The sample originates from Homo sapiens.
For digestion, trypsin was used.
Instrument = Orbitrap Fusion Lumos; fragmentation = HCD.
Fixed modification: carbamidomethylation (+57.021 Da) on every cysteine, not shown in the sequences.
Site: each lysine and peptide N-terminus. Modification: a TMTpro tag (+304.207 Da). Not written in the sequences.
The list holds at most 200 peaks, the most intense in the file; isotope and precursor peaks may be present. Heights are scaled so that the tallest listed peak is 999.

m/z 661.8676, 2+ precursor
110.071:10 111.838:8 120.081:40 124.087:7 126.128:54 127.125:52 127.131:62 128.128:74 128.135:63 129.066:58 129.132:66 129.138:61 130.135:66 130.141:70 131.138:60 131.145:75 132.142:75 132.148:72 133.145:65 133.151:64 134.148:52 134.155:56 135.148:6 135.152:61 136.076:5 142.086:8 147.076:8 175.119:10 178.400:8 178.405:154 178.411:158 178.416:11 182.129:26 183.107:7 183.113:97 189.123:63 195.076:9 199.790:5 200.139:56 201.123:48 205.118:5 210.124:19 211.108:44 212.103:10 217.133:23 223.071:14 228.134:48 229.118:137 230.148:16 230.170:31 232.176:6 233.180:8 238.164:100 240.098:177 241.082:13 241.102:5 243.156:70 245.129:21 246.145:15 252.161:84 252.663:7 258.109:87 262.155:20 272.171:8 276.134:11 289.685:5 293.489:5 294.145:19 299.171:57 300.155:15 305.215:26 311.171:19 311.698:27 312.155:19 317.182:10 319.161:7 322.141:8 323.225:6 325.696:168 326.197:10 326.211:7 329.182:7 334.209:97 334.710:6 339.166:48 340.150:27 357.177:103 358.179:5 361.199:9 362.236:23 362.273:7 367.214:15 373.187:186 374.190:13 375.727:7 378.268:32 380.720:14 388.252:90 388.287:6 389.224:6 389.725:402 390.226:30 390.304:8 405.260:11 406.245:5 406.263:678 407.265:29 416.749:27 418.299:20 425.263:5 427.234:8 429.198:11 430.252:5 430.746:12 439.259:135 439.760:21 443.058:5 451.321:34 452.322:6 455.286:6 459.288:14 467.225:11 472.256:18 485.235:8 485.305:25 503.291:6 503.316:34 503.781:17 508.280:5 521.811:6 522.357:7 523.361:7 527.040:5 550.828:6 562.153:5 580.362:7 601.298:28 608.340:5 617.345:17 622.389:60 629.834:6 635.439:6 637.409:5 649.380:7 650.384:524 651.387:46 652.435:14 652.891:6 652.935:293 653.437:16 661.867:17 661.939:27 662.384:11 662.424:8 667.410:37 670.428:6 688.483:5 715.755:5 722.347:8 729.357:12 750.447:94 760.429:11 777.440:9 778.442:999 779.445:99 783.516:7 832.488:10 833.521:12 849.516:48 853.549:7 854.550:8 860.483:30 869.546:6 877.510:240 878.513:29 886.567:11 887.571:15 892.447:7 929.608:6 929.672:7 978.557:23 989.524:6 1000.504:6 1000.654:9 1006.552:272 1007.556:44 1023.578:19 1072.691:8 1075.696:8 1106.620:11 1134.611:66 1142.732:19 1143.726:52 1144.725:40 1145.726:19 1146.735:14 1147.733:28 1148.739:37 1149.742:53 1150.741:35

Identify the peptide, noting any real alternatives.
TPFQVEQVA (very strong, 99%)

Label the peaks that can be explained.
189.123 is y(2) +VA; 317.182 is y(3) +Q; 406.263 is b(1) +T; 503.316 is b(2) +P; 650.384 is b(3) +F; 778.442 is b(4) +Q; 877.510 is b(5) +V; 1006.552 is b(6) +E; 1134.611 is b(7) +Q; 299.171 is y(3)-H2O; 300.155 is y(3)-NH3; 429.198 is y(4)-NH3; 485.305 is b(2)-H2O; 760.429 is b(4)-H2O; 860.483 is b(5)-NH3; 989.524 is b(6)-NH3; 378.268 is a(1); 622.389 is a(3); 750.447 is a(4); 849.516 is a(5); 978.557 is a(6); 1106.620 is a(7); 661.867 is p++; 200.139 is internal QV-CO; 201.123 is internal VE-CO; 211.108 is internal VE-H2O; 217.133 is internal PF-CO; 228.134 is internal QV; 229.118 is internal VE; 240.098 is internal EQ-H2O; 245.129 is internal PF; 258.109 is internal EQ; 276.134 is internal FQ; 339.166 is internal QVE-H2O; 357.177 is internal QVE; 373.187 is internal PFQ; 472.256 is internal PFQV; 485.235 is internal QVEQ; 601.298 is internal PFQVE; 729.357 is internal PFQVEQ; 120.081 is imm. F; 305.215 is whole tag; 126.128 is tag reporter; 127.125 is tag reporter; 127.131 is tag reporter; 128.128 is tag reporter; 128.135 is tag reporter; 129.132 is tag reporter; 129.138 is tag reporter; 130.135 is tag reporter; 130.141 is tag reporter; 131.138 is tag reporter; 131.145 is tag reporter; 132.142 is tag reporter; 132.148 is tag reporter; 133.145 is tag reporter; 133.151 is tag reporter; 134.148 is tag reporter; 134.155 is tag reporter; 135.148 is tag reporter; 135.152 is tag reporter; 241.102 is internal EQ-H2O iso1; 358.179 is internal QVE iso1; 374.190 is internal PFQ iso1; 407.265 is b(1) iso1; 651.387 is b(3) iso1; 779.445 is b(4) iso1; 878.513 is b(5) iso1; 1007.556 is b(6) iso1

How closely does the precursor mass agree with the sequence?
The error is +0.3 ppm, given a calculated m/z of 661.8674.

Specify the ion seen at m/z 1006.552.
At m/z 1006.552 the ion is b(6), which denotes the first 6 residues (TPFQVE), charge 1+.